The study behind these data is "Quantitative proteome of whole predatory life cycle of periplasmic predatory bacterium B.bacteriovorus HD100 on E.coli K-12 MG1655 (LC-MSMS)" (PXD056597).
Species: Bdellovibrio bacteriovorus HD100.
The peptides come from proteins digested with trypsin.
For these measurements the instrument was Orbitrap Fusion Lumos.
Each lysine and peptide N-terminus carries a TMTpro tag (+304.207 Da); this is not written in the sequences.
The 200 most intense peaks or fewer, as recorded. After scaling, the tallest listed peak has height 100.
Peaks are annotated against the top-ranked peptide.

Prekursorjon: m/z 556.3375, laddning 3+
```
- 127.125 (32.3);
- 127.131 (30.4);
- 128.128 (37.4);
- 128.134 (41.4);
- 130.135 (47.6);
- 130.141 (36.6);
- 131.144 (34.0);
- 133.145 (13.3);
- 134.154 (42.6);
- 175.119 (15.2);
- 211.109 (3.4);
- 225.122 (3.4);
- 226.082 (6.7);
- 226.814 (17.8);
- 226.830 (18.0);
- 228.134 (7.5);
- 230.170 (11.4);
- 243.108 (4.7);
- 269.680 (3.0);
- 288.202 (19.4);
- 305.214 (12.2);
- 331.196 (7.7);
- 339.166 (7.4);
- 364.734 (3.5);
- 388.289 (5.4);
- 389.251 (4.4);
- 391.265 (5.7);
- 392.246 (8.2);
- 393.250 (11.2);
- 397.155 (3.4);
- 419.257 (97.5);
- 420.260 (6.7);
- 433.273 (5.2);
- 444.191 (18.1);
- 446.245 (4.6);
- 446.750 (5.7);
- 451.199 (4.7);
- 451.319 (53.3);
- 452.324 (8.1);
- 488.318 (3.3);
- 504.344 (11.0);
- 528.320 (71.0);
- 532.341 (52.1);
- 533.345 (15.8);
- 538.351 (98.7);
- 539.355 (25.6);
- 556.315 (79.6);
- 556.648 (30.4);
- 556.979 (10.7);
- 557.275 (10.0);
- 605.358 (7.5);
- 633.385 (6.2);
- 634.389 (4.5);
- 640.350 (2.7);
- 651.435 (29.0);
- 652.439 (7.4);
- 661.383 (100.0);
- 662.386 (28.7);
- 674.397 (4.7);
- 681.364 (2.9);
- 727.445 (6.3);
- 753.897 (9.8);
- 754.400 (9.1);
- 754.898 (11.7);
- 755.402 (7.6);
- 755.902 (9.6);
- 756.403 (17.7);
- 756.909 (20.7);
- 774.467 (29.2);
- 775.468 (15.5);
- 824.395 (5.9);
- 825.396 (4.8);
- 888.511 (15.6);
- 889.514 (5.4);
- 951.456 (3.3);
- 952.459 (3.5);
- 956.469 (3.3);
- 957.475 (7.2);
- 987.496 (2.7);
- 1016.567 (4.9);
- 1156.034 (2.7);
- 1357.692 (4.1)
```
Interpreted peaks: 127.125 reporter, 127.131 reporter, 128.128 reporter, 128.134 reporter, 130.135 reporter, 130.141 reporter, 131.144 reporter, 133.145 reporter, 134.154 reporter, 228.134 internal LN, 243.108 internal NQ, 269.680 y2^2, 305.214 whole tag, 391.265 a1, 419.257 b1, 420.260 b1+i, 451.319 y1, 452.324 y1+i, 504.344 a2, 532.341 b2, 533.345 b2+i, 538.351 y2, 539.355 y2+i, 633.385 a3, 634.389 a3+i, 651.435 y3, 652.439 y3+i, 661.383 b3, 662.386 b3+i, 774.467 b4, 775.468 b4+i, 888.511 b5, 889.514 b5+i, 1016.567 b6
Proposed peptides:
- NIELNQLSK (prob. 0.99)
PTMs: only the fixed ones | Molecular formula: C61[13C]14H129N15[15N]4O22 | Monoisotopic mass: 1665.9911 Da | Intensity explained: 64% | Bonds covered: 8 of 8 | From protein: EcxA zinc-binding domain-containing protein (Bd1841, Q6MM07) | Neutral mass: 1665.991 Da | Residues whose order the peaks leave open: none